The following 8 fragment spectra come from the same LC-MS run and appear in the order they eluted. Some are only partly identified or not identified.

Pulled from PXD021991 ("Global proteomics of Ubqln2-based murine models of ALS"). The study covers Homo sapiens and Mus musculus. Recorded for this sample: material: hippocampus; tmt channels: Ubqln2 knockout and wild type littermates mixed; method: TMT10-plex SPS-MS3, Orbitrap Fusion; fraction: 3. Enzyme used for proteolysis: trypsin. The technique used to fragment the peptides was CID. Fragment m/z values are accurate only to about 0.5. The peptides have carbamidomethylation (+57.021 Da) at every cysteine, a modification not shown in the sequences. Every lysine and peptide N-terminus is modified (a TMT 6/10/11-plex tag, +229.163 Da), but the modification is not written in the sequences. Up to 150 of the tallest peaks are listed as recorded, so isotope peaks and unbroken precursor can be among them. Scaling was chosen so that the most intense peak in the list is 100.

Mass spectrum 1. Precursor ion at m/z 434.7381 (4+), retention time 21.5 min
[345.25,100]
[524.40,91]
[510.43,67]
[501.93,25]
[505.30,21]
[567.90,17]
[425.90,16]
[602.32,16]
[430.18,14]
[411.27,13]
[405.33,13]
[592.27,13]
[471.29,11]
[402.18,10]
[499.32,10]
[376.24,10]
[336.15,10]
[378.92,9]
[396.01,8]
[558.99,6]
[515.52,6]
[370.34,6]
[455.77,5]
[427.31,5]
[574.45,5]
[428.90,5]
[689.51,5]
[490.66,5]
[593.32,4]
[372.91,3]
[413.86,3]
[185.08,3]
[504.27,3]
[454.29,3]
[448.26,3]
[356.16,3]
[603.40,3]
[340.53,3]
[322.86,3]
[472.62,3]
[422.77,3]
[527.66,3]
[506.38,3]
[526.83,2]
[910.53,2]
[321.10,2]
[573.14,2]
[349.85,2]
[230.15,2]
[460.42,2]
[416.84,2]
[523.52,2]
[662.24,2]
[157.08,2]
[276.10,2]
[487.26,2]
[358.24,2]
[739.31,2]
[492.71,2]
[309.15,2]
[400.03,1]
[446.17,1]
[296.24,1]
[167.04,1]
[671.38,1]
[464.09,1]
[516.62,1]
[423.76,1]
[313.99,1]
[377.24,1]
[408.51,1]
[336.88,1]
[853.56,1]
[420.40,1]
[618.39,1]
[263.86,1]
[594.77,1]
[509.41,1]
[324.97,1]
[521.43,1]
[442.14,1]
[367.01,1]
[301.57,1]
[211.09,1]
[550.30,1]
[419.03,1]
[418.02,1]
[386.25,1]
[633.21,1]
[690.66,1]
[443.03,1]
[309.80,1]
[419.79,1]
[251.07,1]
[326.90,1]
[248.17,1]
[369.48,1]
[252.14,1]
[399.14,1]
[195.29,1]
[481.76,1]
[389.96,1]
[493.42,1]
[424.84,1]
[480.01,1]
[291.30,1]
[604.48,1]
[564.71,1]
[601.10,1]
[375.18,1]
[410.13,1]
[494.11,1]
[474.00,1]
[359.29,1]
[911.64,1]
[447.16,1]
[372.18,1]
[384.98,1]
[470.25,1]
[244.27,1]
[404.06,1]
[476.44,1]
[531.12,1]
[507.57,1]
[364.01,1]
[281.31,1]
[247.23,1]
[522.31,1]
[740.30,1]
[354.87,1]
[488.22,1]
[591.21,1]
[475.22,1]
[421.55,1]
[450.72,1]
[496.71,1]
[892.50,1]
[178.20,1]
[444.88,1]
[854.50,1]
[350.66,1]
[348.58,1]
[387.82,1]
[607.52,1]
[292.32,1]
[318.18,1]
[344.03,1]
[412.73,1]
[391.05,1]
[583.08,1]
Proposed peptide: QLMHNGHPSEK (0.99)
PTMs: only the fixed ones
Chemical formula: C69[13C]8H124N20[15N]2O21S
Precursor mass error: -0.5 ppm
Source protein: Spectrin beta chain, non-erythrocytic 1 (Sptbn1, Q62261)
Taxon: Mus musculus
Annotation: 345.25 -> y4++ | 370.34 -> b4++ | 376.24 -> y1 | 377.24 -> y1 13C | 378.92 -> y8+++ | 411.27 -> b9+++ | 413.86 -> y5++ | 427.31 -> b5++ | 430.18 -> precursor-H2O++++ | 455.77 -> b6++ | 471.29 -> b2 | 499.32 -> y7++ | 505.30 -> y2 | 506.38 -> y2 13C | 524.40 -> b7++ | 567.90 -> y8++ | 592.27 -> y3 | 593.32 -> y3 13C | 602.32 -> b3 | 603.40 -> b3 13C | 689.51 -> y4 | 690.66 -> y4 13C | 910.53 -> b6 | 911.64 -> b6 13C

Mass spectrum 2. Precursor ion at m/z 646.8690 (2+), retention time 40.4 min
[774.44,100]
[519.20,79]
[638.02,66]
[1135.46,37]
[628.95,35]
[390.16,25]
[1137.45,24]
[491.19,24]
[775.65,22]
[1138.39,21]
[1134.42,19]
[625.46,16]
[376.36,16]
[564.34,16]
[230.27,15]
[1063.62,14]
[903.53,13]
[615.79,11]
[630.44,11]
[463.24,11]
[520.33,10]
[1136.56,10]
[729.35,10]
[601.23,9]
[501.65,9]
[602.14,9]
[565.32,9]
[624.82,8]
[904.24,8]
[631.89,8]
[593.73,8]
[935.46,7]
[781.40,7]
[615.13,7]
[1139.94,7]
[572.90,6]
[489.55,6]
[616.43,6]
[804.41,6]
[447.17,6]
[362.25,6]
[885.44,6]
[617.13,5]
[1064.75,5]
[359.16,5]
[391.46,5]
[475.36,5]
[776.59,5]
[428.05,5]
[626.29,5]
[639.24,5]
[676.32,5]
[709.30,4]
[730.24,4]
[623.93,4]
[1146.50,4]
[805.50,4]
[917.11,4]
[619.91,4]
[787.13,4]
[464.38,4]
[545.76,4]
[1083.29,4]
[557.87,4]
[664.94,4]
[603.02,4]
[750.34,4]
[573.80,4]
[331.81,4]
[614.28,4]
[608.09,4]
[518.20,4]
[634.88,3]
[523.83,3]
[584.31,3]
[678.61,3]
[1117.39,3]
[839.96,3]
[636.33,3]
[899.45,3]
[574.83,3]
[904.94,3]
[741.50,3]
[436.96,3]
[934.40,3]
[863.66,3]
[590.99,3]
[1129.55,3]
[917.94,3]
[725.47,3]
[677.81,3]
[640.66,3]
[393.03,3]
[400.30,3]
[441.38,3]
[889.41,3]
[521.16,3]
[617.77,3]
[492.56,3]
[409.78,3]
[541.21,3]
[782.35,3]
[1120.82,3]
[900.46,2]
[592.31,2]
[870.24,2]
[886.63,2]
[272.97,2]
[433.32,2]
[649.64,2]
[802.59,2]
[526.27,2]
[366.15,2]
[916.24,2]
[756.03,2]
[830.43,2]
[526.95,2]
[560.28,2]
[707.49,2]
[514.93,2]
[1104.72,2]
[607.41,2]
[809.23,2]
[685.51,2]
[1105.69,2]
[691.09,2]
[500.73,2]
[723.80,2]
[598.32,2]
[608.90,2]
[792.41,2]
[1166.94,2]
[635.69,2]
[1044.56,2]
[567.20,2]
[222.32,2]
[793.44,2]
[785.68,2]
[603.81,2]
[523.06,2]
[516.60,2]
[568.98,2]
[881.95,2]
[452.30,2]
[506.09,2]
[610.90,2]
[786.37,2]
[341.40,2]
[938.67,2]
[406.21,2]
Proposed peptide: CEPITSK (0.80)
Annotation: 362.25 -> a1 | 376.36 -> y1 | 390.16 -> b1 | 463.24 -> y2 | 464.38 -> y2 13C | 491.19 -> a2 | 519.20 -> b2 | 520.33 -> b2 13C | 564.34 -> y3 | 638.02 -> precursor-H2O++ | 729.35 -> b4 | 730.24 -> b4 13C | 774.44 -> y5 | 830.43 -> b5 | 899.45 -> b6-H2O | 903.53 -> y6

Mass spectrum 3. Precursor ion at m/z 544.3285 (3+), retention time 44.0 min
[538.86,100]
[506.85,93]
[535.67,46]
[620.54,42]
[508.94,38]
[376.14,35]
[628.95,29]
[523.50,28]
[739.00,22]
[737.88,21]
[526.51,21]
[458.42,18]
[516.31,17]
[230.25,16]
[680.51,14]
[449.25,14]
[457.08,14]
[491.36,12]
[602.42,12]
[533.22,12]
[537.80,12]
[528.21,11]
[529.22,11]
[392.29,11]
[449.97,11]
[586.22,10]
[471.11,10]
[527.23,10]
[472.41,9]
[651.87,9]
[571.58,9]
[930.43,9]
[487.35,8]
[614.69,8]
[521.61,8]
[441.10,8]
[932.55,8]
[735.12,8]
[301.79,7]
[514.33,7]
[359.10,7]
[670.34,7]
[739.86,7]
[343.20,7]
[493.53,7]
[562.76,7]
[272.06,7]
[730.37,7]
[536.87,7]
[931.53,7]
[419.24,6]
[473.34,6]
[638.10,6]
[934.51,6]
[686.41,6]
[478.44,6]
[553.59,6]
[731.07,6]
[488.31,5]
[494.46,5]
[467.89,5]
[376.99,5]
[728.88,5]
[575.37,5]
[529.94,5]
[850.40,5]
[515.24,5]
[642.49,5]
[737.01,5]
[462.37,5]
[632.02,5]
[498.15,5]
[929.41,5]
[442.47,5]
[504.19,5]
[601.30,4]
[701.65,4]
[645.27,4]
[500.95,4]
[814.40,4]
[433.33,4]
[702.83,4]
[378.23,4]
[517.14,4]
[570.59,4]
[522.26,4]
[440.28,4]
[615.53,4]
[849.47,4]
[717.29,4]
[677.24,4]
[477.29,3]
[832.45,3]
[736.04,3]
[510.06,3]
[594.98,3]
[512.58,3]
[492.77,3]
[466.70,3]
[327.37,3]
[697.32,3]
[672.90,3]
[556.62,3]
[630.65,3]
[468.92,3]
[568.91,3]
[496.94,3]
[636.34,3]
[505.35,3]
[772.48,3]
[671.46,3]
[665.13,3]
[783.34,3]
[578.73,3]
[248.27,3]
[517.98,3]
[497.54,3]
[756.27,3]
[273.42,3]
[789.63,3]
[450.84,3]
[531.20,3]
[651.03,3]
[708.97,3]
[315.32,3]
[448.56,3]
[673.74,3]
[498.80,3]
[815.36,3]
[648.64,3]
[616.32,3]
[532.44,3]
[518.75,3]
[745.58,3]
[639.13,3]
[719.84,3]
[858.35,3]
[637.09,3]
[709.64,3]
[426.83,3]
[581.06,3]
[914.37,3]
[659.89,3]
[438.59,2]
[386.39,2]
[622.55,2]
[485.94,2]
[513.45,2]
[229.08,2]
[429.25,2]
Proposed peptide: no confident match

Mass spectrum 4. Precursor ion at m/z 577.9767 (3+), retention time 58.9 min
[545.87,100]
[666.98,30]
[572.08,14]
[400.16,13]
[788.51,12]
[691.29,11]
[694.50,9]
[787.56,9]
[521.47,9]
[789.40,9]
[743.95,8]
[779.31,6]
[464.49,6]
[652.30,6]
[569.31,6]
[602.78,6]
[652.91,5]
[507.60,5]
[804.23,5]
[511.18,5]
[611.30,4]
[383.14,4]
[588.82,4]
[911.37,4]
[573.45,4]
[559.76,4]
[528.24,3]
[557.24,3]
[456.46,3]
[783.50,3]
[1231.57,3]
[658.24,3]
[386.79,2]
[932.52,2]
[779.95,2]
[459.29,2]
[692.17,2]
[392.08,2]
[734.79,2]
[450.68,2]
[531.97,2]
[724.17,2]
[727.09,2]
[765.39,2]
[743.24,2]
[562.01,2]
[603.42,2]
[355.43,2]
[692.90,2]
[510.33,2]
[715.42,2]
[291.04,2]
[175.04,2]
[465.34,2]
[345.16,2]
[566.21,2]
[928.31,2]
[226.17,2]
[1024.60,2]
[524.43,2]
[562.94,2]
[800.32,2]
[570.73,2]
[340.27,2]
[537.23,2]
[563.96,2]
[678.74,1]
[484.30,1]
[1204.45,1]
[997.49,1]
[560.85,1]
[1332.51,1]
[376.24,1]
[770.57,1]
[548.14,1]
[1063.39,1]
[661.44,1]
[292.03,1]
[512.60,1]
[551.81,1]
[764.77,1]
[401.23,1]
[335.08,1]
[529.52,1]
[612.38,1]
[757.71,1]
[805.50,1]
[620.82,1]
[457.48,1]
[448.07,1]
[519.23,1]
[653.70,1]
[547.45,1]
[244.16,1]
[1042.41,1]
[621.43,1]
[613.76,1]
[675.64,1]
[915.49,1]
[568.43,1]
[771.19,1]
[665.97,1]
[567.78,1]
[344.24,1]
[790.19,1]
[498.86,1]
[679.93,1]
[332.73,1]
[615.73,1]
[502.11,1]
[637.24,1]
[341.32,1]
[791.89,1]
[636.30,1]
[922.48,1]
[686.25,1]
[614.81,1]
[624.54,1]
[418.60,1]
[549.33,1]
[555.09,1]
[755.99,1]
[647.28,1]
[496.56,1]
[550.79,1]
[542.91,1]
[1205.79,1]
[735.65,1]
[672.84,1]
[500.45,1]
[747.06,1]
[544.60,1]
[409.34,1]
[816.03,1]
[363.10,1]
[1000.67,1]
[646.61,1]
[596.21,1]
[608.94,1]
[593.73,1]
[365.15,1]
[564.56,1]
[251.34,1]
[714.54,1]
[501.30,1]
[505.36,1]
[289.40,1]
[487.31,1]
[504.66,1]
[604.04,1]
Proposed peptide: DRPAMQLYQPGAR (0.99)
PTMs: only the fixed ones
Chemical formula: C72[13C]4H123N22[15N]O21S
Precursor mass error: -0.4 ppm
Annotation: 383.14 -> y4-NH3 | 400.16 -> y4 | 401.23 -> y4 13C | 511.18 -> y5-NH3 | 521.47 -> b7++ | 528.24 -> y5 | 572.08 -> precursor-H2O+++ | 602.78 -> b8++ | 652.30 -> b4-NH3 | 666.98 -> b9++ | 691.29 -> y6 | 692.17 -> y6 13C | 694.50 -> y12++ | 734.79 -> b11-H2O++ | 743.95 -> b11++ | 779.31 -> b12++ | 804.23 -> y7 | 911.37 -> b6-NH3 | 932.52 -> y8 | 1231.57 -> y11

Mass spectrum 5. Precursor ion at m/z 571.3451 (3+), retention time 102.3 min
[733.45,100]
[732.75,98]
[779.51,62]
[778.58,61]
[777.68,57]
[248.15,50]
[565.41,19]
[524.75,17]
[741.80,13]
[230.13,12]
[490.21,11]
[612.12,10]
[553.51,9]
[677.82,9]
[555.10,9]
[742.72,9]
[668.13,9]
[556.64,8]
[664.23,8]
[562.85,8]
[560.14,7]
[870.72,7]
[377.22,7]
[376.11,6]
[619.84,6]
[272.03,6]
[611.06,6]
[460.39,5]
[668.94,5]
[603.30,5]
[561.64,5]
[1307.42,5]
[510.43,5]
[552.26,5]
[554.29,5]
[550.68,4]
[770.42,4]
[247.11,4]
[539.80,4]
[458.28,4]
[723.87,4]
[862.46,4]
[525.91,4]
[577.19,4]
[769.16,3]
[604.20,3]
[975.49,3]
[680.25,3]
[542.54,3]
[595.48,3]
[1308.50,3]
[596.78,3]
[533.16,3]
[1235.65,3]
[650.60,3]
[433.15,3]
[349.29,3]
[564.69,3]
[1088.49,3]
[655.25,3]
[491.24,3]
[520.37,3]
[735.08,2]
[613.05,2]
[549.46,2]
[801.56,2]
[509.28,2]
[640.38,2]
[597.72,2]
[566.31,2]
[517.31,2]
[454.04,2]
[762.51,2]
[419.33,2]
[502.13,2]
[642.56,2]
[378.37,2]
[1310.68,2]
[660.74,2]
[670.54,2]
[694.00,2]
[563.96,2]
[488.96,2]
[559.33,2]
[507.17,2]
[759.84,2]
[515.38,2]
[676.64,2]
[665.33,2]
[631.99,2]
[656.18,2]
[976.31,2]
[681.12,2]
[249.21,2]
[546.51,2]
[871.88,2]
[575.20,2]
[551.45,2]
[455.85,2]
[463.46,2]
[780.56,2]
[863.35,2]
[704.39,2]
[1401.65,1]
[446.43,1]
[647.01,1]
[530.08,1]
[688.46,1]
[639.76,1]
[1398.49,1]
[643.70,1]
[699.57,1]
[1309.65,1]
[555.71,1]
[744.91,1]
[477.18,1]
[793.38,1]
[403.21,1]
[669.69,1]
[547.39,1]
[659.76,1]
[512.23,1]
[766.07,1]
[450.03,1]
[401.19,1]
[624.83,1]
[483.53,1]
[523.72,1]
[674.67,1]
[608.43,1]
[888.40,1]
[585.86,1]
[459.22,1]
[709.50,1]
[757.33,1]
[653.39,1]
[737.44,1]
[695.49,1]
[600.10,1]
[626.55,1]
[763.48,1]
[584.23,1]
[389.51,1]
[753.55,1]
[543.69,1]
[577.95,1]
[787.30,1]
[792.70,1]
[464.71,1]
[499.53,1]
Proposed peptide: unidentified

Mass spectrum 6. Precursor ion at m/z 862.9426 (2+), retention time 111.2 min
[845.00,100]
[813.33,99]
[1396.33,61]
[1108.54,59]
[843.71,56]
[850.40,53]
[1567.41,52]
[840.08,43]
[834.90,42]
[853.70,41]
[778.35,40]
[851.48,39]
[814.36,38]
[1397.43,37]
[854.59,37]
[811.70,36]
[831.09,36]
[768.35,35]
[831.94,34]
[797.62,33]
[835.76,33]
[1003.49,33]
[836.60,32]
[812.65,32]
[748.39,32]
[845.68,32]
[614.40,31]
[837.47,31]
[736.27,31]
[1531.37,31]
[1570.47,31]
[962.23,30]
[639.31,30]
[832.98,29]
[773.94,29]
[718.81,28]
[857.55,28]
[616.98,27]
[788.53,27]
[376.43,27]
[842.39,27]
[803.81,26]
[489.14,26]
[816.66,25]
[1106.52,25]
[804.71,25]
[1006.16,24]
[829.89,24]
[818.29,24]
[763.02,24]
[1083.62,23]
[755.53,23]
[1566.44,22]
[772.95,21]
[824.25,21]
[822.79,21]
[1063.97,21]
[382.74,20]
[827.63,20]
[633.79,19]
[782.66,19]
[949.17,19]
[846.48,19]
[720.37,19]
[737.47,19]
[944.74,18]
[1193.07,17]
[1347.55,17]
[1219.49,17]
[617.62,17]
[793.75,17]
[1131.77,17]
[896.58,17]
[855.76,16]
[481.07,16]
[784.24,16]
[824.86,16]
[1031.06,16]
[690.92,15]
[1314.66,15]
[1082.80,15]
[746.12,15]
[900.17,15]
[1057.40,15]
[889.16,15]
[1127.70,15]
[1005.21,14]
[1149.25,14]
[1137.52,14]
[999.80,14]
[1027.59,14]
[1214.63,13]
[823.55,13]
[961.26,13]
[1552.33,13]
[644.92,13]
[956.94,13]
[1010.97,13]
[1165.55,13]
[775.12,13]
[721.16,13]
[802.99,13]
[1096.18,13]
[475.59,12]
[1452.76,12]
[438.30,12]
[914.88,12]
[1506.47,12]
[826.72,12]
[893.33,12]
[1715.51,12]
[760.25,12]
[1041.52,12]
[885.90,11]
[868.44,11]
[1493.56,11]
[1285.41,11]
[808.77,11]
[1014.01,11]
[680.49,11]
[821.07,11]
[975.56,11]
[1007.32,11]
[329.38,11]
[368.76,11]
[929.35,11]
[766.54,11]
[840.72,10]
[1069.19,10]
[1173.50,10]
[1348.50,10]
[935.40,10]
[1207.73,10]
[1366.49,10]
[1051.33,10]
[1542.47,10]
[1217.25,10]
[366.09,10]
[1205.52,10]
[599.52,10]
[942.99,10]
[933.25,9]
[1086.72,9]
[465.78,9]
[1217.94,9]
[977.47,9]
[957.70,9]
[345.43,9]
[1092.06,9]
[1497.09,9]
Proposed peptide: VCQFGALCSLQGR (0.30)
Annotation: 329.38 -> b1 | 489.14 -> b2 | 720.37 -> y6 | 853.70 -> precursor-H2O++ | 1108.54 -> y10 | 1165.55 -> b8

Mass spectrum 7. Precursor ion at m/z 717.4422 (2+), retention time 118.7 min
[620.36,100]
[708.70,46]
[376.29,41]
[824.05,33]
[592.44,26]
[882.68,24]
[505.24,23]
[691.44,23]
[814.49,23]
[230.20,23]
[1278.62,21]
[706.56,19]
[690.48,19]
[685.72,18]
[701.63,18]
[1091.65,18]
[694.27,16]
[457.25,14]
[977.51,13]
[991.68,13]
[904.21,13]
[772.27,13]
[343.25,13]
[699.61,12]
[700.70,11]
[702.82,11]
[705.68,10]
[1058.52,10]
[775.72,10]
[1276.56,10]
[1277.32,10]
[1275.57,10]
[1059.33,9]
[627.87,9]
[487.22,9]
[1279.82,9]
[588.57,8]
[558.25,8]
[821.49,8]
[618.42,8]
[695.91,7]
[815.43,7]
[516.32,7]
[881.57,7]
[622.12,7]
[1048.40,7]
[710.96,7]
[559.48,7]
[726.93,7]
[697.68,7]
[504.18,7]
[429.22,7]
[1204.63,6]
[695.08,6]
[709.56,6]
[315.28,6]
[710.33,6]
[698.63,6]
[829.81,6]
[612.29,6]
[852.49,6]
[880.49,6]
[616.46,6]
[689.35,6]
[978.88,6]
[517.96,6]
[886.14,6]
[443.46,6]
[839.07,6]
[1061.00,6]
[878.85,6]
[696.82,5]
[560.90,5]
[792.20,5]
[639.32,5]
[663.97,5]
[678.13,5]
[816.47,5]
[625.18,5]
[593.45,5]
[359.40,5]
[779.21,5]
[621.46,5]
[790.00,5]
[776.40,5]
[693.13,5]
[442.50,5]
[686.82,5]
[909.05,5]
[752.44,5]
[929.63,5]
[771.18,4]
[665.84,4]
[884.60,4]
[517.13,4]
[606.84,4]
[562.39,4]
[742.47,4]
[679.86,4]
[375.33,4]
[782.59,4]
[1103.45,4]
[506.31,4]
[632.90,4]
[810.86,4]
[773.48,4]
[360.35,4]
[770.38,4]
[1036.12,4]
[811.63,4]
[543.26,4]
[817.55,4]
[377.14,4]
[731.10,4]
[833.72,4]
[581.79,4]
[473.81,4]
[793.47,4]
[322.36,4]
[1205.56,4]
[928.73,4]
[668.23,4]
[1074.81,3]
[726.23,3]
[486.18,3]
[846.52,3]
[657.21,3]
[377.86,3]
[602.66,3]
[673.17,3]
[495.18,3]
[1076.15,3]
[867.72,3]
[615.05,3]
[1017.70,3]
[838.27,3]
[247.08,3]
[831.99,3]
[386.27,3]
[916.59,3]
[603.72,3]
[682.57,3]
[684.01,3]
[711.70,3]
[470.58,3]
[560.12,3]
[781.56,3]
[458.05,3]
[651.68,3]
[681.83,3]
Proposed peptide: LNYVPLEK (0.70)
Annotation: 315.28 -> a1 | 343.25 -> b1 | 376.29 -> y1 | 377.14 -> y1 13C | 457.25 -> b2 | 458.05 -> b2 13C | 487.22 -> y2-H2O | 505.24 -> y2 | 506.31 -> y2 13C | 592.44 -> a3 | 618.42 -> y3 | 620.36 -> b3 | 621.46 -> b3 13C | 691.44 -> a4 | 708.70 -> precursor-H2O++ | 814.49 -> y5 | 815.43 -> y5 13C | 929.63 -> b6 | 977.51 -> y6 | 1058.52 -> b7 | 1091.65 -> y7

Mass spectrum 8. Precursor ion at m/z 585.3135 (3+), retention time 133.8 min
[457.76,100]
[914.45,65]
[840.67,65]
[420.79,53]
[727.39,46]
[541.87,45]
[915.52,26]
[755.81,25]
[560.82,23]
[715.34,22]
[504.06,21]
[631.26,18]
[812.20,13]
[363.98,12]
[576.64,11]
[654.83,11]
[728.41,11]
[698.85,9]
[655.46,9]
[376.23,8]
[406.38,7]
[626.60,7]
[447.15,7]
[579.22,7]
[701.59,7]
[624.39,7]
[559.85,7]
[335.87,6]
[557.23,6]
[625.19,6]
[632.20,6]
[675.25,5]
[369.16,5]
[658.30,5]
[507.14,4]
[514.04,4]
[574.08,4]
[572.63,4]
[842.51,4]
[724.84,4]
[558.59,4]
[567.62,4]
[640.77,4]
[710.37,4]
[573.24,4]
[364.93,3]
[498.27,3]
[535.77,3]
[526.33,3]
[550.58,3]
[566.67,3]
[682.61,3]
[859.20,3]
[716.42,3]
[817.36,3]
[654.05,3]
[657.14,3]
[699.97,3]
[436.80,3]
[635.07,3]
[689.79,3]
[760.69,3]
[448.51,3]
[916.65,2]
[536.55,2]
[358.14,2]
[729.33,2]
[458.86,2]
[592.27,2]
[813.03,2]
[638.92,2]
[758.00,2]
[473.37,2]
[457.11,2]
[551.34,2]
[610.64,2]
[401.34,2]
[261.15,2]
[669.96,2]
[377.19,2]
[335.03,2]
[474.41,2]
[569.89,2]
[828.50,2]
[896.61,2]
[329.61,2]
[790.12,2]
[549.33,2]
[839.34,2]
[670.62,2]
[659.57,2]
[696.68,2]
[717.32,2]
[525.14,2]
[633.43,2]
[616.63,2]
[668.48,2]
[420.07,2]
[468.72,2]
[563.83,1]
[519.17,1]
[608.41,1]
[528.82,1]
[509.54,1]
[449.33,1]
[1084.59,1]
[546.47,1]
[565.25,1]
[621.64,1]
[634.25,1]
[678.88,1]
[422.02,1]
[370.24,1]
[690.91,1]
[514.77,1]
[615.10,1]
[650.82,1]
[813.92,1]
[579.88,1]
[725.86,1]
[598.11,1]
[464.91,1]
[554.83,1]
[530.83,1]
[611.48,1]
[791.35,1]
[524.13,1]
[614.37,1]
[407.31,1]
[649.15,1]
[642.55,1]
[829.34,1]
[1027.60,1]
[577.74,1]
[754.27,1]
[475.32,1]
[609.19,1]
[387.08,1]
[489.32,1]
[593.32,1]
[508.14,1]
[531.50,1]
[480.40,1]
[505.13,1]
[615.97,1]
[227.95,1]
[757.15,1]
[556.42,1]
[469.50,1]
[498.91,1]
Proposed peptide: QGAALGIPYFTACR (0.99)
PTMs: only the fixed ones
Chemical formula: C76[13C]4H125N20[15N]O21S
Precursor mass error: +0.1 ppm
Source protein: Quinone oxidoreductase (Cryz, P47199)
Taxon: Mus musculus
Annotation: 406.38 -> y3 | 407.31 -> y3 13C | 420.79 -> b7++ | 457.76 -> y7++ | 541.87 -> b9-H2O++ | 698.85 -> y13++ | 727.39 -> b6 | 728.41 -> b6 13C | 817.36 -> y6 | 840.67 -> b7 | 914.45 -> y7 | 915.52 -> y7 13C